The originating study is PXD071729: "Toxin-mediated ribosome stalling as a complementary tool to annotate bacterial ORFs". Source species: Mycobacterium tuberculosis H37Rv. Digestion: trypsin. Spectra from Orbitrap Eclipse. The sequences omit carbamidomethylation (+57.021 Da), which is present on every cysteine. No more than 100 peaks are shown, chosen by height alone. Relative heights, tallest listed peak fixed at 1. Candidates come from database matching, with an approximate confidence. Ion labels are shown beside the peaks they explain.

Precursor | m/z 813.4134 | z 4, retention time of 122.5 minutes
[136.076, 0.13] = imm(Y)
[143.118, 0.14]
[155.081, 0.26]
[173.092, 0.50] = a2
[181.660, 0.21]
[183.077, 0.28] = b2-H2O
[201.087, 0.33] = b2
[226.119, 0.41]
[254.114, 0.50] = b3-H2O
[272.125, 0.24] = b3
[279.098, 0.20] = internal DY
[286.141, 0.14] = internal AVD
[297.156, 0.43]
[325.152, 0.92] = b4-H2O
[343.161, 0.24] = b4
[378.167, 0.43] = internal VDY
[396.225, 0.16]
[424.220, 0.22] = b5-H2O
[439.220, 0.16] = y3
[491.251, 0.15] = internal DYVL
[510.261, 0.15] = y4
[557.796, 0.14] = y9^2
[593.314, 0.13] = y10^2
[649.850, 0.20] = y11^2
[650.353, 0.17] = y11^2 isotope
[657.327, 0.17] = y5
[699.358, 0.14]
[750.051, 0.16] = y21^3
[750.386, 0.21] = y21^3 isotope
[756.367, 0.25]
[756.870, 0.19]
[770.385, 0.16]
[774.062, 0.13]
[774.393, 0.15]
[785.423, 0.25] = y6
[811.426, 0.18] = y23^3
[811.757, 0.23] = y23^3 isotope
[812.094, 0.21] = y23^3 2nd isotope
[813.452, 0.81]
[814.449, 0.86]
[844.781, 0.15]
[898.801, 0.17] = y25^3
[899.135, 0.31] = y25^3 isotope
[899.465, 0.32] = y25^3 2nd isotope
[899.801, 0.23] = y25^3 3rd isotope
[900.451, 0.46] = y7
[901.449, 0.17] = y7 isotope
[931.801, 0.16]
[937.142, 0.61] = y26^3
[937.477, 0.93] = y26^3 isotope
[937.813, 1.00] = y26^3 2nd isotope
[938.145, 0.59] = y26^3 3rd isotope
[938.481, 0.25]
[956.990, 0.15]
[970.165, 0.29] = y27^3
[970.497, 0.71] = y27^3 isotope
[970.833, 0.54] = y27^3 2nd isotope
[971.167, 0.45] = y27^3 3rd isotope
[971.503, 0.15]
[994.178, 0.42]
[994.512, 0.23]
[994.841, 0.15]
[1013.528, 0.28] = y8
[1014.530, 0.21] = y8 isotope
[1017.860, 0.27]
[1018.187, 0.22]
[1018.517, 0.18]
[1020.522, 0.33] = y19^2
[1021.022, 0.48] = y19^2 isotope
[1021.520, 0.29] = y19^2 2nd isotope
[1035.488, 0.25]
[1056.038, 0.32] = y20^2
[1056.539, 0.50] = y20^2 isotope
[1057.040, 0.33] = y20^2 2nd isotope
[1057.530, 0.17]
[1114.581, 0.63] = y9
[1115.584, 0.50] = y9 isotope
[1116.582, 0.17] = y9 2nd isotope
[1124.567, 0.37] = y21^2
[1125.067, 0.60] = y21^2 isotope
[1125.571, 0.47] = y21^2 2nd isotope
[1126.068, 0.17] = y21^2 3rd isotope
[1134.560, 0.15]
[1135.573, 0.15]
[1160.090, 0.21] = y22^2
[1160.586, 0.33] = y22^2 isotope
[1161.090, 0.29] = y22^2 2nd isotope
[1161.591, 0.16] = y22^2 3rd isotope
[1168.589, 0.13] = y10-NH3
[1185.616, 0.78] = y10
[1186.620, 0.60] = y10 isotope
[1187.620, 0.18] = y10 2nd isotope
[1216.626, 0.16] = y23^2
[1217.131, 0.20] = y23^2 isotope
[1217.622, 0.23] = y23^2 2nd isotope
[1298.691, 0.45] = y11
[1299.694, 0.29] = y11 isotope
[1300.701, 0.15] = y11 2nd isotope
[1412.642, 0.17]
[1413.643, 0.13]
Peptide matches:
* EAAAVDYVLAHAGAGNIDDVLATIDKFAYEK (confident)
Mods: none
Formula: C146H224N36O48
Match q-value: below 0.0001
Organism: Mycobacterium tuberculosis
Observed mass: 3249.624 Da
Residues whose order the peaks leave open: E1-A2, Y7-V8, G13-V20, Y29-K31